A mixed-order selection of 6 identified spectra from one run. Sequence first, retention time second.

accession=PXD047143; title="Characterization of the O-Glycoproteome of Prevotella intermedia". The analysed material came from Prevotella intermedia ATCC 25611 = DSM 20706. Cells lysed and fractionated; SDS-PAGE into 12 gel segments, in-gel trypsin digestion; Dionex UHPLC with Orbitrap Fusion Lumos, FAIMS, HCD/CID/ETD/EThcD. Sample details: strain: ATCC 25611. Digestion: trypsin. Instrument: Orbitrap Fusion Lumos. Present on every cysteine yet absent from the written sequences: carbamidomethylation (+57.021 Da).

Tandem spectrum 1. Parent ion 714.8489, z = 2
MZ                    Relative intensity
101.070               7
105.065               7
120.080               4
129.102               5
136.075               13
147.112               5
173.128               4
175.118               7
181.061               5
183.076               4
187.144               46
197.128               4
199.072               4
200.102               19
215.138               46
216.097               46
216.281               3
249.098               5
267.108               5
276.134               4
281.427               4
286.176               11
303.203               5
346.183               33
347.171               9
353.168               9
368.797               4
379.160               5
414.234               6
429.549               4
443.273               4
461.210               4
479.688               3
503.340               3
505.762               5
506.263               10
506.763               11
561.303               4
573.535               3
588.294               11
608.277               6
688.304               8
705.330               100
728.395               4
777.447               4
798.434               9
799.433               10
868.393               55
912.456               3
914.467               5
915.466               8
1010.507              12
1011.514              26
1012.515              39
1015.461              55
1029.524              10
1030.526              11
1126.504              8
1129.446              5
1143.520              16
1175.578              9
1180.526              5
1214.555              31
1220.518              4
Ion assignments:
y1+ +R	175.118
y3+ +GN	346.183
y4+ +D	461.210
y5+ +F	608.277
y6+ +P	705.330
y6++	353.168
y7+ +Y	868.393
y8+ +F	1015.461
y9+ +Q	1143.520
y10+ +A	1214.555
b2+ +TL	215.138
b3+ +A	286.176
b4+ +Q	414.234
b5+ +F	561.303
y6-NH3+	688.304
b2-H2O+	197.128
a2+	187.144
AQ internal	200.102
QF internal	276.134
AQF internal	347.171
imm Q	101.070
imm F	120.080
imm Y	136.075
Sequences that fit:
* TLAQFYPFDGNR - high, 99%
Retention time: 44.3 min

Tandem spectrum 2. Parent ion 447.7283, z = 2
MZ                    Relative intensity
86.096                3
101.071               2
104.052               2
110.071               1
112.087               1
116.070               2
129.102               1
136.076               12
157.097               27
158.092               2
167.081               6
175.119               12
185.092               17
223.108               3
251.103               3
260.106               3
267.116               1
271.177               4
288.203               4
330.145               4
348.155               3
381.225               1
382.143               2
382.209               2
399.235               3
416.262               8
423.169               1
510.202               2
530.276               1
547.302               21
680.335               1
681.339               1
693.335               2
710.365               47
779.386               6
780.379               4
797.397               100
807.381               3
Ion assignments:
y1+ +R	175.119
y2+ +L	288.203
y3+ +Q	416.262
y4+ +M	547.302
y5+ +Y	710.365
y6+ +S	797.397
b2+ +PS	185.092
b3+ +Y	348.155
y1-NH3+	158.092
y2-NH3+	271.177
y3-NH3+	399.235
y4-NH3+	530.276
y5-NH3+	693.335
y6-H2O+	779.386
b2-H2O+	167.081
b3-H2O+	330.145
a2+	157.097
SY-CO internal	223.108
SY internal	251.103
MQ internal	260.106
SYM internal	382.143
YMQ internal	423.169
SYMQ internal	510.202
imm L/I	86.096
imm Q	101.071
imm M	104.052
imm R-NH3	112.087
imm Y	136.076
Sequences that fit:
* PSYMQLR - high, 99%
Retention time: 29.3 min

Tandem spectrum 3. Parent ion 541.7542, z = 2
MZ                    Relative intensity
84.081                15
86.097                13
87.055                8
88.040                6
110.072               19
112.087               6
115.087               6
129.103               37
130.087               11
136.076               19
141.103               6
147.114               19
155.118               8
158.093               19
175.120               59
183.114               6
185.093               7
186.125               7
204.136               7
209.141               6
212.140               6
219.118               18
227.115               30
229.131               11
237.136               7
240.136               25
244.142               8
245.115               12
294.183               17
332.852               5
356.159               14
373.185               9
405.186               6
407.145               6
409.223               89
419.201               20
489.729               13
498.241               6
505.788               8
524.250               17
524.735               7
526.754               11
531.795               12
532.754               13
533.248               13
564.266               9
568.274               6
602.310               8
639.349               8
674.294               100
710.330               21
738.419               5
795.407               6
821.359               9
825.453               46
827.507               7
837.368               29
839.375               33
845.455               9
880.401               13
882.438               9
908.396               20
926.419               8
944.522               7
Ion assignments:
y1+ +R	175.120
y3+ +YA	409.223
y4+ +D	524.250
y5+ +W	710.330
y6+ +E	839.375
y7++ +R	498.241
b2+ +SR	244.142
b3+ +E	373.185
b5+ +WD	674.294
b7+ +YA	908.396
y1-NH3+	158.093
y2-NH3+	229.131
y6-H2O+	821.359
y7-NH3++	489.729
b2-NH3+	227.115
b3-NH3+	356.159
a7+	880.401
precursor-H2O++	532.754
precursor-NH3++	533.248
imm D	88.040
imm R-NH3	112.087
imm Y	136.076
Sequences that fit:
* SREWDYAR - high, 99%
Retention time: 23.6 min

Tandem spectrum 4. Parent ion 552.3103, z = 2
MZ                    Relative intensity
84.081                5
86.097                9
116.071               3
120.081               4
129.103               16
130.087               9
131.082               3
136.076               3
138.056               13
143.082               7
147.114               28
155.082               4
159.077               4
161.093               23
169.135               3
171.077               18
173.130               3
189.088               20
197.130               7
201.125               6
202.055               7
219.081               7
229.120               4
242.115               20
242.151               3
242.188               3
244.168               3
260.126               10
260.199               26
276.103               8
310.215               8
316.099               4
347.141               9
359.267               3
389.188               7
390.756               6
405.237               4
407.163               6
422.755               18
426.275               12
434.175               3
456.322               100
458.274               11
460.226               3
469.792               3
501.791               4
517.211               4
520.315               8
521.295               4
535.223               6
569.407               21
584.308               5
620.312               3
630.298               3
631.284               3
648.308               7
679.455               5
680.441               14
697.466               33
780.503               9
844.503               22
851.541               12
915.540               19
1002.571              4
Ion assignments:
y1+ +K	147.114
y2+ +L	260.199
y3+ +V	359.267
y4+ +P	456.322
y5+ +I	569.407
y6+ +Q	697.466
y7+ +M[Oxidation]	844.503
y7++	422.755
y8+ +A	915.540
y8++	458.274
y9+ +S	1002.571
y9++	501.791
b2+ +TS	189.088
b3+ +A	260.126
b4+ +M[Oxidation]	407.163
b5+ +Q	535.223
b6+ +I	648.308
y1-H2O+	129.103
y1-NH3+	130.087
y2-H2O+	242.188
y6-NH3+	680.441
y7-CH4SO+	780.503
y7-CH4SO++	390.756
y8-CH4SO+	851.541
y8-CH4SO++	426.275
y9-CH4SO++	469.792
b2-H2O+	171.077
b3-H2O+	242.115
b5-H2O+	517.211
b6-CH4SO+	584.308
b6-H2O+	630.298
b6-NH3+	631.284
a2+	161.093
a6+	620.312
precursor-CH4SO++	520.315
SA-CO internal	131.082
SA internal	159.077
PV-CO internal	169.135
PV internal	197.130
AM[Oxidation] internal	219.081
QI internal	242.151
M[Oxidation]Q internal	276.103
IPV internal	310.215
AM[Oxidation]Q internal	347.141
M[Oxidation]QI internal	389.188
SAM[Oxidation]Q internal	434.175
AM[Oxidation]QI internal	460.226
imm K-NH3	84.081
imm L/I	86.097
Sequences that fit:
* TSAM[Oxidation]QIPVLK - high, 99%
Retention time: 32.4 min

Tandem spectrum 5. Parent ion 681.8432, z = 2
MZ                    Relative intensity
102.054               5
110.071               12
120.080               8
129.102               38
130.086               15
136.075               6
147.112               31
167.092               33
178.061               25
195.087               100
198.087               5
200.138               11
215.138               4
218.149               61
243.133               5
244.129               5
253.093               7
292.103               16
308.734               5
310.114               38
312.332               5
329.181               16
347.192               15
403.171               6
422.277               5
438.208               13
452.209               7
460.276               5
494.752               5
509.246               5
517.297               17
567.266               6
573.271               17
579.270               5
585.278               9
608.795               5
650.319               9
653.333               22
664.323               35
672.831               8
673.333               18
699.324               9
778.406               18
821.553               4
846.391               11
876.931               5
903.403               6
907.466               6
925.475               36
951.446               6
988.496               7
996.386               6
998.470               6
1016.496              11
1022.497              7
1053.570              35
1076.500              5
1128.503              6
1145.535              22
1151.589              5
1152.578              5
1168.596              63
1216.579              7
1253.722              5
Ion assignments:
y1+ +K	147.112
y2+ +A	218.149
y3+ +E	347.192
y4+ +L	460.276
y5+ +G	517.297
y7+ +NF	778.406
y8+ +F	925.475
y9+ +K	1053.570
y10+ +D	1168.596
y11++ +H	653.333
b2+ +GH	195.087
b3+ +D	310.114
b4+ +K	438.208
b5+ +F	585.278
b6+ +N	699.324
b7+ +F	846.391
b8+ +G	903.403
b8++	452.209
b9+ +L	1016.496
b10+ +E	1145.535
b10++	573.271
b11+ +A	1216.579
b11++	608.795
y1-H2O+	129.102
y1-NH3+	130.086
y2-H2O+	200.138
y3-H2O+	329.181
y8-H2O+	907.466
b3-H2O+	292.103
b5-H2O+	567.266
b10-NH3+	1128.503
a2+	167.092
a9+	988.496
precursor-H2O++	672.831
precursor-NH3++	673.333
LE-CO internal	215.138
LE internal	243.133
DK internal	244.129
HD internal	253.093
imm E	102.054
imm H	110.071
imm F	120.080
Sequences that fit:
* GHDKFNFGLEAK - high, 99%
Retention time: 28.4 min

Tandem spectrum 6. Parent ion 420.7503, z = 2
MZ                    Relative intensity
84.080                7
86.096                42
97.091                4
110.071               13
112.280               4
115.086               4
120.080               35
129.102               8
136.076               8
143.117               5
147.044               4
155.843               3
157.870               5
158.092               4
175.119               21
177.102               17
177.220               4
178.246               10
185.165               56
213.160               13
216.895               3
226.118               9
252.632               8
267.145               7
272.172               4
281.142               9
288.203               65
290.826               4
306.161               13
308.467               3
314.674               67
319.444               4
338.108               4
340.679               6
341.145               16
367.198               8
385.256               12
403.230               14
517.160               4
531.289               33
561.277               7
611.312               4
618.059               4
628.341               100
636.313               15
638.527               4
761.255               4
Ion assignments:
y1+ +R	175.119
y2+ +L	288.203
y3+ +D	403.230
y4+ +Q	531.289
y5+ +P	628.341
y5++	314.674
b2+ +VL	213.160
y1-NH3+	158.092
y5-NH3+	611.312
y5-NH3++	306.161
a2+	185.165
PQ internal	226.118
PQD internal	341.145
imm L/I	86.096
Sequences that fit:
* VLPQDLR - high, 99%
Retention time: 28.6 min